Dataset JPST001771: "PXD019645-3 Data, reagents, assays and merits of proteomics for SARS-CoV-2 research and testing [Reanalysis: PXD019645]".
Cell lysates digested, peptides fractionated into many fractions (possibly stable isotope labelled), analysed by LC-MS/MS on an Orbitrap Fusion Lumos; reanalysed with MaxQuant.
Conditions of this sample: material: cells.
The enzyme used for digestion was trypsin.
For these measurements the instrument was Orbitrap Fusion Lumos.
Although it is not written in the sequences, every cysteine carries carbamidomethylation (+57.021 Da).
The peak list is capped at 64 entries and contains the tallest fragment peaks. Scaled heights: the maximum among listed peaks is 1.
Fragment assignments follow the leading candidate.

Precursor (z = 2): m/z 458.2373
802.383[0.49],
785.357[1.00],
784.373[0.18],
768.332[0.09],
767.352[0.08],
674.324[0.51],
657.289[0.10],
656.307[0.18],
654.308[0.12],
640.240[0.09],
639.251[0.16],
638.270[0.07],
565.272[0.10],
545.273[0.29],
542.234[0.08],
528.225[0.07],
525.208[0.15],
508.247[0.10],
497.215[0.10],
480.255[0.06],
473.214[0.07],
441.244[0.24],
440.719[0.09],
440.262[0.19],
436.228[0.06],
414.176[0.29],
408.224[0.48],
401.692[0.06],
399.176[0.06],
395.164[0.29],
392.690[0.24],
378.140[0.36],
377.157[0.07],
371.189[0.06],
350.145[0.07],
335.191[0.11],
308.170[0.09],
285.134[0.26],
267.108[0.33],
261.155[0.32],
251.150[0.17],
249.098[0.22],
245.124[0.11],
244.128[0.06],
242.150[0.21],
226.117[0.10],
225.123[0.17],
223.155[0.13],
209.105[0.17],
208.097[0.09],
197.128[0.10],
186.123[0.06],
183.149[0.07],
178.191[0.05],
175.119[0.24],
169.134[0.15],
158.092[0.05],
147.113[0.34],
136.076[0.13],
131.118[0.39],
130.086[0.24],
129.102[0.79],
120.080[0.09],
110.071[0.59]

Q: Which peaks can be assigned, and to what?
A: y1 147.113, y2 261.155, y3 408.224, y4 545.273, y5 674.324, y6 802.383, y6^2 401.692, b2 242.150, b3 371.189, b4 508.247, y1-H2O 129.102, y1-NH3 130.086, y2-NH3 244.128, y5-H2O 656.307, y5-NH3 657.289, y6-H2O 784.373, y6-NH3 785.357, y6-H2O^2 392.690, b2-NH3 225.123, a4 480.255, int. EH-H2O 249.098, int. EH 267.108, int. HF 285.134, int. QEH-H2O 377.157, int. QEH 395.164, int. HFN 399.176, int. EHF 414.176, int. QEHF 542.234, Imm-H 110.071, Imm-F 120.080

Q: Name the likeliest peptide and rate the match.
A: IQEHFNK
P(correct): 0.99

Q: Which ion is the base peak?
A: Peak m/z 785.357 -> y6-NH3: the last 6 residues (QEHFNK), charge 1+ after loss of ammonia.